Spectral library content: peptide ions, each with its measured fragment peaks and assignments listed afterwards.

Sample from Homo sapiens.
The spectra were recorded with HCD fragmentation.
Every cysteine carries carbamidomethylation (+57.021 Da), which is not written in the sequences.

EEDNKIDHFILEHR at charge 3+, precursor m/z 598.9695
110.073 36 imm H
120.083 53 imm F
129.104 18
136.078 31
141.105 10
175.121 47 y(1)
209.095 31
213.090 11
216.101 10
226.121 20
231.101 27 a(2)
241.085 9 b(2)-H2O
262.155 19
280.169 18
284.014 38
302.140 8
312.182 52 y(2)
313.028 40
423.195 25
441.226 23 y(3)
454.980 74
459.273 18
464.964 41
465.958 9
468.223 10
476.270 18 y(7)^2
479.983 39
482.217 25 b(8)-H2O^2
482.723 26 b(8)-H2O^2 13C
490.962 17
491.225 18 b(8)^2
512.943 7 y(12)^3
531.299 10
535.292 33
542.256 10
545.751 19
550.762 9
554.313 83 y(4)
555.756 17 b(9)-H2O^2
567.761 65
572.361 28
586.961 9
590.327 10 y(9)^2
590.823 29
592.970 73 precursor-H2O^3
608.804 21
614.371 27
654.374 17 y(10)^2
667.397 100 y(5)
687.390 27
694.365 10
702.351 16
711.399 9 y(11)^2
758.428 21
760.392 8 y(12)-NH3^2
768.906 33 y(12)^2
814.469 48 y(6)
826.373 22 b(7)-H2O
873.453 75
942.483 9
943.470 7
963.433 28 b(8)-H2O
970.554 9
972.518 11
Certainty: near certain, 99%

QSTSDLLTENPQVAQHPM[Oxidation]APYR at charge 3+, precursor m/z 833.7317
126.054 5
153.065 10
171.076 16
175.118 6 y(1)
198.086 12 b(2)-H2O
199.070 11 b(2)-NH3
216.097 15 b(2)
226.081 9
226.117 27 internal PQ
243.107 13
254.112 9
281.123 6
282.106 14
286.102 12 internal TSD-H2O
300.116 20 b(3)-NH3
304.110 6 internal TSD
316.149 5 internal SDL
325.185 14 internal PQV
340.160 5 internal NPQ
342.174 6
351.128 12
435.232 24 y(3)
438.693 5
448.145 10
466.156 6
484.165 34
501.191 31 b(5)-H2O
502.176 36 b(5)-NH3
506.270 17 y(4)
614.275 14 b(6)-H2O
615.263 17 b(6)-NH3
661.334 17 internal PQVAQH
673.849 17 y(12)-CH4SO^2
674.358 18
686.358 71 y(6)-CH4SO
705.846 58 y(12)^2
727.360 6 b(7)-H2O
728.349 11 y(19)^3
730.874 10 y(13)-CH4SO^2
750.356 100 y(6)
762.867 22 y(13)^2
818.887 10
823.414 23 y(7)-CH4SO
827.388 10 y(14)^2
828.393 27
845.919 14 y(15)-CH4SO^2
846.907 6
877.909 23 y(15)^2
887.411 30 y(7)
902.461 10 y(16)-CH4SO^2
934.451 21 y(16)^2
951.471 9 y(8)-CH4SO
992.497 16
1005.470 9
1015.473 15 y(8)
1022.508 33 y(9)-CH4SO
1071.484 17 b(10)-H2O
1072.504 6 b(20)-H2O^2
1086.509 36 y(9)
1121.581 13 y(10)-CH4SO
1185.577 15 y(10)
1346.688 9 y(12)-CH4SO
1347.703 13 y(12)-CH4SO 13C
1410.680 5 y(12)
Certainty: near certain, 99%